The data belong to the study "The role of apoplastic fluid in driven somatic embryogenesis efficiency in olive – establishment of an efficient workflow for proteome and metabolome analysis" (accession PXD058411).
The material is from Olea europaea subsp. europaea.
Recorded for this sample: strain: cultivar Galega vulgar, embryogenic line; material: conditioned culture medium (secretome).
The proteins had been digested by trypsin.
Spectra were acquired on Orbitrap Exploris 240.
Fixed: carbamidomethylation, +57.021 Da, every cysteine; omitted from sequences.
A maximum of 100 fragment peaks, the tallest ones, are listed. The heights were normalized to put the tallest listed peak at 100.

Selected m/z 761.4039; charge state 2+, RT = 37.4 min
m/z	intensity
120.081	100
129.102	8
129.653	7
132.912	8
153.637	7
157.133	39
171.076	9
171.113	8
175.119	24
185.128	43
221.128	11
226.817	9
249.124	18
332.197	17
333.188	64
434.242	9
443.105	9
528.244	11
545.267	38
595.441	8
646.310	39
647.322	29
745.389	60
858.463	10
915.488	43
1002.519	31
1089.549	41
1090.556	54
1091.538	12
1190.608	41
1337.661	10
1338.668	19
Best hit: ALFTSSGIVTPDGTR
Match confidence: 0.99
Molecular formula: C66H108N18O23
Calculated monoisotopic mass: 1520.7835 Da
Cleavages seen: 11 of 14
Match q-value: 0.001
Precursor neutral mass: 1520.793 Da
Annotation:
175.12 → y1
333.19 → y3
545.27 → y5
646.31 → y6
745.39 → y7
858.46 → y8
915.49 → y9
1002.52 → y10
1089.55 → y11
1190.61 → y12
1337.66 → y13
185.13 → b2
332.20 → b3
528.24 → y5-17
157.13 → a2
171.11 → int. GI
221.13 → int. FT-28
249.12 → int. FT
120.08 → imm. F
1090.56 → y11 isotope